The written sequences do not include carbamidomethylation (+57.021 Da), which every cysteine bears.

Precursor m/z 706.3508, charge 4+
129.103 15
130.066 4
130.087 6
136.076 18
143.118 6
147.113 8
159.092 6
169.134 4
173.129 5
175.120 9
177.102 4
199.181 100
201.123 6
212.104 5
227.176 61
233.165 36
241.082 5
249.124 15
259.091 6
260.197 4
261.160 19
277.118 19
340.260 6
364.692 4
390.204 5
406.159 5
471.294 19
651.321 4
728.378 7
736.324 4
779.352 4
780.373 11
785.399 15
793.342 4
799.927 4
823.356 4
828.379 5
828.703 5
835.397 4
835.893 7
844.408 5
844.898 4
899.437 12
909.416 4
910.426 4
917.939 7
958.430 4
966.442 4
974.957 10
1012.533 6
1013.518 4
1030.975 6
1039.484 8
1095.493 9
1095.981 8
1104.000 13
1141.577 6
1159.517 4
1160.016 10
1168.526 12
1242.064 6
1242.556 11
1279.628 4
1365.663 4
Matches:
#1 IIIFEQ(+0.98)ENFQGHSHELNGPCPNLK (confidence 0.80)
#2 IIIFEQENFQGHSHELNGPCPNLK at M+1 (confidence 0.15)
A deamidated peptide is hard to tell from a heavier isotope of the unmodified one.
Protein's organism: Homo sapiens | Neutral mass: 2821.374 Da
Peak assignments for the leading candidate:
a2 199.181
b2 227.176
internal-IF-CO 233.165
y4 471.294
internal-FE 277.118
internal-IF 261.160
internal-FE-CO 249.124
y1-H2O 129.103
y7 785.399
y19²⁺ 1104.000
y20²⁺ 1168.526
y8 899.437
y14²⁺ 780.373
y21²⁺ isotope 1242.556
y20-NH3²⁺ 1160.016
y17²⁺ 974.957
y19-NH3²⁺ 1095.493
y18²⁺ 1039.484
y1 147.113
y6 728.378
y15-NH3²⁺ 835.893
y16²⁺ 917.939
y1-NH3 130.087
y18-NH3²⁺ 1030.975
y9 1012.533
b3 340.260
internal-EQ(+0.98) 259.091
y21²⁺ 1242.064
y10 1141.577
internal-IFE 390.204
internal-PN 212.104
y15²⁺ 844.408
internal-EQ(+0.98)-H2O 241.082
y21³⁺ 828.379
internal-FEQ(+0.98) 406.159
y20-H2O²⁺ 1159.517
y17-NH3²⁺ 966.442
y20³⁺ 779.352
y12 1365.663
y15-H2O²⁺ 835.397
y16-NH3²⁺ 909.416
y2 260.197
y6²⁺ 364.692

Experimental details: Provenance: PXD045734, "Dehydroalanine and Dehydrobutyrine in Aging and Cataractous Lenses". This sample is of Homo sapiens origin. Conditions of this sample: material: lens fiber cells; extract: urea-insoluble fraction; lens region: cortex. Digested with trypsin. The fragmentation method was HCD, and the measurements were made on Q Exactive.